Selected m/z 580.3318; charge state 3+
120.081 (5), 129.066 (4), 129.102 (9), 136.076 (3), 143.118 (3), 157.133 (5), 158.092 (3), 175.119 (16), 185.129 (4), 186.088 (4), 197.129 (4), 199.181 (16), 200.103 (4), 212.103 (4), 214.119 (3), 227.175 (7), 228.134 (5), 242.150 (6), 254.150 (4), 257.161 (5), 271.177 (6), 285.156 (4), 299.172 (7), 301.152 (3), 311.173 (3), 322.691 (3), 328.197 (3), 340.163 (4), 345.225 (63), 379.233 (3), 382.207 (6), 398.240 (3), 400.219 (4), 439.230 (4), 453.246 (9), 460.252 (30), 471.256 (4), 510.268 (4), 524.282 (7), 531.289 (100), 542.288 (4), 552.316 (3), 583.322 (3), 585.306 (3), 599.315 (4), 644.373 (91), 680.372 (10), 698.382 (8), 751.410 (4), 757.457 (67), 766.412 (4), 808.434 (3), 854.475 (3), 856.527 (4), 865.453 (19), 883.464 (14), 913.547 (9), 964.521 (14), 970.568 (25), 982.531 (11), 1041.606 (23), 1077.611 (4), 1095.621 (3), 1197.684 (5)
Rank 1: GALGTAAGVAGGVLLADGIR
Reliability: 0.99
Modified residues: none | Precursor error: -0.1 ppm | Cleavages seen: 17 of 19 | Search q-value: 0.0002 | Observed mass: 1737.974 Da
Ions assigned: y1 175.119, y3 345.225, y4 460.252, y5 531.289, y6 644.373, y6(2+) 322.691, y7 757.457, y7(2+) 379.233, y8 856.527, y9 913.547, y10 970.568, y11 1041.606, b2 129.066, b3 242.150, b4 299.172, b5 400.219, b6 471.256, b7 542.288, b8 599.315, b9 698.382, b12 883.464, b13 982.531, b14 1095.621, y1-NH3 158.092, y2-NH3 271.177, y3-NH3 328.197, b5-H2O 382.207, b6-H2O 453.246, b7-H2O 524.282, b9-H2O 680.372, b10-H2O 751.410, b11-H2O 808.434, b12-H2O 865.453, b13-H2O 964.521, b14-H2O 1077.611, int AL-CO 157.133, int AL 185.129, int AGG 186.088, int LL-CO 199.181, int AAG 200.103, int GGV 214.119, int LL 227.175, int AGV 228.134, int GVAG 285.156, int GTAA 301.152

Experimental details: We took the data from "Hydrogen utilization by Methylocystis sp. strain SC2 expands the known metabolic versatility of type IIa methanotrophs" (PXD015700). Origin (species): Methylocystis hydrogenophila. Recorded for this sample: strain: SC2; material: cells. For digestion, trypsin was used. The instrument in this experiment was Q Exactive.